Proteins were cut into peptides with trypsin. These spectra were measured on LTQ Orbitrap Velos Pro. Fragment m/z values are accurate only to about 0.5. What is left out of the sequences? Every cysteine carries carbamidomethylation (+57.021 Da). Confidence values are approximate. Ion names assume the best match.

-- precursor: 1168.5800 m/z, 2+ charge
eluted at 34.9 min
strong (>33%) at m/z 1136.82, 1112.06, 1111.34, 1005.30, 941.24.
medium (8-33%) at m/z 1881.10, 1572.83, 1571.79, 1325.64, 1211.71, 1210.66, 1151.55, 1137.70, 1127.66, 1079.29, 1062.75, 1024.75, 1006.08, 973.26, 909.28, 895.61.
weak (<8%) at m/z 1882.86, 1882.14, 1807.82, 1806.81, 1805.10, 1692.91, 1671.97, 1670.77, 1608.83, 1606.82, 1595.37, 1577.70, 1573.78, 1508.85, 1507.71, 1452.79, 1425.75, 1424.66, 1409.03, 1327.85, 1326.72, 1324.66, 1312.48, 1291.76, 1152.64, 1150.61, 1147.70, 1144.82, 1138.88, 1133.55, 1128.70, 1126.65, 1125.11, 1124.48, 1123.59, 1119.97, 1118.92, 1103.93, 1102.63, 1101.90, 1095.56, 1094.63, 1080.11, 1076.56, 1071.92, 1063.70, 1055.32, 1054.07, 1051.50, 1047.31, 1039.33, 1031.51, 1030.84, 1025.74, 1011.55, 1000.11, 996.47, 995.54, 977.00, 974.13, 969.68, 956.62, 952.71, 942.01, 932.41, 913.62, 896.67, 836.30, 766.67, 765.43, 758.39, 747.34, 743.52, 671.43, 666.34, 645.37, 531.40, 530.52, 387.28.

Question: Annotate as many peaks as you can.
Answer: y(4) (530.52) | y(5) +D (645.37) | y(6) +L (758.39) | y(7) +H (895.61) | y(8) +E (1024.75) | y(9) +V (1123.59) | y(10) +S (1210.66) | y(11) +D (1325.64) | y(13) +M(+15.99)V (1571.79) | y(14) +V (1670.77) | y(16) +PI (1881.10) | y(16) 2+ (941.24) | y(18) 2+ +GA (1005.30) | y(19) 2+ +D (1062.75) | y(20) 2+ +P (1111.34) | b(7) (666.34) | b(8) +V (765.43) | b(10) +M(+15.99)V (1011.55) | b(11) +D (1126.65) | b(13) +SV (1312.48) | b(17) (1806.81) | b(8)-H2O (747.34) | y(7) isotope (896.67) | y(8) isotope (1025.74) | y(9) isotope (1124.48) | y(10) isotope (1211.71) | y(11) isotope (1326.72) | y(13) isotope (1572.83) | b(17) isotope (1807.82) | y(16) isotope (1882.14)

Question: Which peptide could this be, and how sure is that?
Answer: DPDGAPIVM(+15.99)VDSVEHLDLIER
Probability: 0.99
Not ruled out: none

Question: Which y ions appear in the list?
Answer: y4, y5, y6, y7, y8, y9, y10, y11, y13, y14, y16, y18, y19 and y20.

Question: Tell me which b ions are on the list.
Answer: b7, b8, b10, b11, b13 and b17.

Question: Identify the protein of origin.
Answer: Alanine racemase (ERS027661_03752, A0A655AJQ1), residues 128 to 148 (shared; other genes: 4).

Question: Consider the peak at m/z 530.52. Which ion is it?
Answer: The peak at m/z 530.52 is y(4): the last 4 residues (LIER), charge 1+.